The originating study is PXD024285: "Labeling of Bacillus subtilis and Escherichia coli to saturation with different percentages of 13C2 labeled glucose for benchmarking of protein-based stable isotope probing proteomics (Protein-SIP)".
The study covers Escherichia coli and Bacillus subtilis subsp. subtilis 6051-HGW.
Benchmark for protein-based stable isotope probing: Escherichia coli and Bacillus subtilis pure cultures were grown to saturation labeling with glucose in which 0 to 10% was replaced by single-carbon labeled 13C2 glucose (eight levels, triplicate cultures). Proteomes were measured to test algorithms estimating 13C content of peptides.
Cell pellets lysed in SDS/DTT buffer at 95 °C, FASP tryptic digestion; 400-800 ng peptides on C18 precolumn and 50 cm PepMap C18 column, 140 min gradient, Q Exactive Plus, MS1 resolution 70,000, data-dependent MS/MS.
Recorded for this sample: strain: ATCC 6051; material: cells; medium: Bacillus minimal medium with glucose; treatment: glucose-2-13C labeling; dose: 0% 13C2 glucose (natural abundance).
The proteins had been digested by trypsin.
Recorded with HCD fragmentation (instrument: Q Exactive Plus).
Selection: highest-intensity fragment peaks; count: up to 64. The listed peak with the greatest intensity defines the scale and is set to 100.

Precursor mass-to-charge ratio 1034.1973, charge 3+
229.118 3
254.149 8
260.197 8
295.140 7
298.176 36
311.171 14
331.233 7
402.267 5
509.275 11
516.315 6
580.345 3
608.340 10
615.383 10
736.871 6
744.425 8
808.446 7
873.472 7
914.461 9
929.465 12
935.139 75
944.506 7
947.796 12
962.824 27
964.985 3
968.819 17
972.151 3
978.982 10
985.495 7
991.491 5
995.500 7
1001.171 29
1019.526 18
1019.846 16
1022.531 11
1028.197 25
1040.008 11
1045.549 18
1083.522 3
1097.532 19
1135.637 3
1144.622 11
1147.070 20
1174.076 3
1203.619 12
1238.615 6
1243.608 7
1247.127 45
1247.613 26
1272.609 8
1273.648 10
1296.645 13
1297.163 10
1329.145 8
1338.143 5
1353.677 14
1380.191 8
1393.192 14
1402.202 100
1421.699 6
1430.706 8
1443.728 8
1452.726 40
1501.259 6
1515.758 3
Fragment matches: 260.197 y2 +LK, 331.233 y3 +A, 402.267 y4 +A, 516.315 y5 +N, 615.383 y6 +V, 744.425 y7 +E, 873.472 y8 +E, 944.506 y9 +A, 1045.549 y10 +T, 1144.622 y11 +V, 1273.648 y12 +E, 1515.758 y14 +NQ, 1040.008 y19++, 1097.532 y20++ +D, 1147.070 y21++ +V, 1203.619 y22++ +L, 1247.127 y23++ +S, 1296.645 y24++ +V, 1353.677 y25++ +N, 1402.202 y26++ +P, 935.139 y26+++, 1452.726 y27++ +T, 968.819 y27+++, 1501.259 y28++ +P, 1001.171 y28+++, 298.176 b3 +VPT, 509.275 b5 +PN, 608.340 b6 +V, 808.446 b8 +SL, 1135.637 b11 +VDL, 1238.615 y23-NH3++, 1393.192 y26-H2O++, 1443.728 y27-H2O++, 580.345 a6, 1028.197 precursor-H2O+++, 229.118 internal-DL, 311.171 internal-PNV
Best match: VPTPNVSLVDLVAELNQEVTAEEVNAALK and a potassium ion in place of a proton (+37.956 Da), position not fixed by the fragments
Estimated confidence: 90%
Source protein: Glyceraldehyde-3-phosphate dehydrogenase 1 (gapA, P09124) | Protein positions: 234-262 | Organism: Bacillus subtilis | Precursor neutral mass: 3099.570 Da